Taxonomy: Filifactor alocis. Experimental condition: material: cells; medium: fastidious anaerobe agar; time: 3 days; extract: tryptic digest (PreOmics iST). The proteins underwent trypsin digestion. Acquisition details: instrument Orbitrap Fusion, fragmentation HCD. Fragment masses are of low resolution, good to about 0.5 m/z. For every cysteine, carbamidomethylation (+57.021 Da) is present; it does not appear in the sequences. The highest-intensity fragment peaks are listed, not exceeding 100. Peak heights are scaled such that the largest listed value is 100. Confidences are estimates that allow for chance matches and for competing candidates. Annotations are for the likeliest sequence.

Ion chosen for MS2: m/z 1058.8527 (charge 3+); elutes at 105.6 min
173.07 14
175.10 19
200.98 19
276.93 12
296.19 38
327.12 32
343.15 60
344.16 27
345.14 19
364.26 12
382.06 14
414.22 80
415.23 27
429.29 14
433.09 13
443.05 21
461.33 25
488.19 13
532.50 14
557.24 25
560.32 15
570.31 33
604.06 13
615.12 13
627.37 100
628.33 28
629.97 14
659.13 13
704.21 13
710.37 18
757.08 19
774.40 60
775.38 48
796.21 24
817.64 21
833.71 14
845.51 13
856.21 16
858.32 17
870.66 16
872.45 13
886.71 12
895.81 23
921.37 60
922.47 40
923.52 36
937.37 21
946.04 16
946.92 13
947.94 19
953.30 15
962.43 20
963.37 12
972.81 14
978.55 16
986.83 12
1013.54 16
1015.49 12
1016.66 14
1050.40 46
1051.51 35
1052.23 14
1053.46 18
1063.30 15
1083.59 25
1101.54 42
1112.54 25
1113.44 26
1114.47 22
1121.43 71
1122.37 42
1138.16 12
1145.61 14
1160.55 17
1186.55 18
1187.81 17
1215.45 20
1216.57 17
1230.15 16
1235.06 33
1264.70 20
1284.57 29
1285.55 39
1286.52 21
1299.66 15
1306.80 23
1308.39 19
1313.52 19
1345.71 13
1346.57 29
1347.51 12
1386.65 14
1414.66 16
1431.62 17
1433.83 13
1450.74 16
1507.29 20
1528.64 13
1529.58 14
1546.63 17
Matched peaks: y1 +R 175.10, y3 +PA 343.15, y4 +A 414.22, y6 +GV 570.31, y7 +G 627.37, y8 +F 774.40, y9 +F 921.37, y10 +E 1050.40, y11 +A 1121.43, y12 +Y 1284.57, y24++ 1308.39, y26++ +FV 1431.62, b2 +VT 200.98, b5 +IFV 560.32, b12 1346.57, b14 +SI 1546.63, b17++ +NET 946.04, b19++ +YA 1063.30, b3-H2O 296.19, a2 173.07, y9++ or b4 461.33, y4 13C 415.23, y7 13C 628.33, y9 13C 922.47, y10 13C 1051.51, y11 13C 1122.37, b12 13C 1347.51
Possible peptides: {"VTIFVADMNHFASINETYAEFFGGVAPAR": "99%"}
Molecular formula: C146H212N36O42S | Precursor error: +2.6 ppm | Backbone bonds with an ion: 15 of 28